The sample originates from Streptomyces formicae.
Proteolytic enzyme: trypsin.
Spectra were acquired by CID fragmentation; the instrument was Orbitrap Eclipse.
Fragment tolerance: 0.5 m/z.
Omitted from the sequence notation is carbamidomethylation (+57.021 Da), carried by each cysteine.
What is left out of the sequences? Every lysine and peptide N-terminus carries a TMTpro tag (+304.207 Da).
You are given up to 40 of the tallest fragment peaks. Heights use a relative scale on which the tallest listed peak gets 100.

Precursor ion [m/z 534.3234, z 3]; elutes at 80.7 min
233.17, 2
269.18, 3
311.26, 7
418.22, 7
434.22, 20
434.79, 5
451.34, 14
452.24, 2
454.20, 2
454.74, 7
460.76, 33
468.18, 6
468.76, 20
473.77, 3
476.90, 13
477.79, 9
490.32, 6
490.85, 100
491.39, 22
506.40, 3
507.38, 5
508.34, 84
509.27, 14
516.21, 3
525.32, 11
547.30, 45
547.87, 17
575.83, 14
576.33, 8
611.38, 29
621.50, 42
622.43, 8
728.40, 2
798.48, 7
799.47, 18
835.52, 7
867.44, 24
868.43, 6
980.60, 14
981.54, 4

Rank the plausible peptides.
GIYNDILGK
Estimated confidence: firm, 98%
Could also be: nothing close

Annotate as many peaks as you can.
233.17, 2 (?)
269.18, 3 (?)
311.26, 7 (y3 2+)
418.22, 7 (?)
434.22, 20 (b5 2+ or y1-NH3)
434.79, 5 (?)
451.34, 14 (y1)
452.24, 2 (y1 M+1)
454.20, 2 (?)
454.74, 7 (?)
460.76, 33 (?)
468.18, 6 (?)
468.76, 20 (?)
473.77, 3 (?)
476.90, 13 (?)
477.79, 9 (?)
490.32, 6 (y2-H2O)
490.85, 100 (b6 2+)
491.39, 22 (?)
506.40, 3 (?)
507.38, 5 (?)
508.34, 84 (y2)
509.27, 14 (y2 M+1)
516.21, 3 (?)
525.32, 11 (?)
547.30, 45 (b7 2+)
547.87, 17 (?)
575.83, 14 (b8 2+)
576.33, 8 (?)
611.38, 29 (y8-H2O 2+)
621.50, 42 (y3)
622.43, 8 (y3 M+1)
728.40, 2 (?)
798.48, 7 (?)
799.47, 18 (?)
835.52, 7 (?)
867.44, 24 (b5)
868.43, 6 (b5 M+1)
980.60, 14 (b6)
981.54, 4 (b6 M+1)

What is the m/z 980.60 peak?
m/z 980.60 represents b6, namely the first 6 residues (GIYNDI), charge 1+.

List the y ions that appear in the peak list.
y1, y2 and y3.

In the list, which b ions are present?
b5, b6, b7 and b8.

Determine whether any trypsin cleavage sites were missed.
There are none.